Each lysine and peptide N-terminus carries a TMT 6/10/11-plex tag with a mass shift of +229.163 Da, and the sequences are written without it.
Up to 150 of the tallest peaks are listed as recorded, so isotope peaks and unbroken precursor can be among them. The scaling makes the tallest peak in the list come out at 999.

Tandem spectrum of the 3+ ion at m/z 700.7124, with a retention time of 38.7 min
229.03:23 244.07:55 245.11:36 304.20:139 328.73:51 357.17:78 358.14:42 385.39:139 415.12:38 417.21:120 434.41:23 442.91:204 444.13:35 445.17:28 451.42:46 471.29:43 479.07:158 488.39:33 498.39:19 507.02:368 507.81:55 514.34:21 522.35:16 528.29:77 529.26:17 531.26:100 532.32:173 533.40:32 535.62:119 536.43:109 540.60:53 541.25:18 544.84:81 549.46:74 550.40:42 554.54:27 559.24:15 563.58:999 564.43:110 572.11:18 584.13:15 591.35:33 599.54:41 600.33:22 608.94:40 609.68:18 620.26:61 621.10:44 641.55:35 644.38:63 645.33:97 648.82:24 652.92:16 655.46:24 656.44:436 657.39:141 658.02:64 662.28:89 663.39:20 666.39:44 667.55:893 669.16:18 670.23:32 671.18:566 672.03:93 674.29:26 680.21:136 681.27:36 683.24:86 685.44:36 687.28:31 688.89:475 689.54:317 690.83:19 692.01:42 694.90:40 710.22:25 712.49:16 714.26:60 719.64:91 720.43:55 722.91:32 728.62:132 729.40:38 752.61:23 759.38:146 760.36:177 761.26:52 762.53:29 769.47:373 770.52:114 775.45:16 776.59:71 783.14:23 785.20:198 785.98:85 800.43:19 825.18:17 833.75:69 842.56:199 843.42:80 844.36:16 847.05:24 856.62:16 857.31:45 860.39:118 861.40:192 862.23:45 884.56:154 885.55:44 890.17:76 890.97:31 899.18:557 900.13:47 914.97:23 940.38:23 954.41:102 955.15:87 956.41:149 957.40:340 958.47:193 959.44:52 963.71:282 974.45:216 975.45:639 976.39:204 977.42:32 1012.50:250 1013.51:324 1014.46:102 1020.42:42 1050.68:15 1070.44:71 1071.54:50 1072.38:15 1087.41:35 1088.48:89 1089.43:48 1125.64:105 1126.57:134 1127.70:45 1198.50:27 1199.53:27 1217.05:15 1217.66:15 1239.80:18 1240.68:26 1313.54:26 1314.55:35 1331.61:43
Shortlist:
1) ANLQIDQINTDLN[Deamidated]LER: highly likely, 90%
2) ANLQIDQIN[Deamidated]TDLNLER: less likely, 5%
The fragments leave the site open.
Chemical formula: C86[13C]4H151N24[15N]O32
Calculated mass: 2099.1062 Da
Mass error: +4.4 ppm
Matched intensity: 50%
Backbone bonds with an ion: 13 of 15
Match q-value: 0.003
Species: Homo sapiens
Measured neutral mass: 2099.115 Da
Order not fixed by the main ion series: A1-L3
Annotation, taking the likeliest candidate: 304.20: y2 +ER; 417.21: y3 +L; 532.32: y4 +N[Deamidated]; 645.33: y5 +L; 760.36: y6 +D; 861.40: y7 +T; 975.45: y8 +N; 488.39: y8++; 1088.48: y9 +I; 544.84: y9++; 608.94: y10++ +Q; 1331.61: y11 +D; 666.39: y11++; 722.91: y12++ +I; 528.29: b3 +ANL; 656.44: b4 +Q; 769.47: b5 +I; 385.39: b5++; 884.56: b6 +D; 442.91: b6++; 1012.50: b7 +Q; 507.02: b7++; 1125.64: b8 +I; 563.58: b8++; 671.18: b10++ +NT; 728.62: b11++ +D; 785.20: b12++ +L; 842.56: b13++ +N[Deamidated]; 899.18: b14++ +L; 963.71: b15++ +E; 529.26: b3 M+1; 533.40: y4 M+1; 657.39: b4 M+1; 761.26: y6 M+1; 770.52: b5 M+1; 862.23: y7 M+1; 885.55: b6 M+1; 976.39: y8 M+1; 1089.43: y9 M+1

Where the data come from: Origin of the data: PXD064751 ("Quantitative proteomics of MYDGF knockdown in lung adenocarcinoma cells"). The sample comes from Homo sapiens. The protease used was trypsin. Instrument: Orbitrap Fusion Lumos, CID. MS2 resolution: low (0.5 m/z tolerance).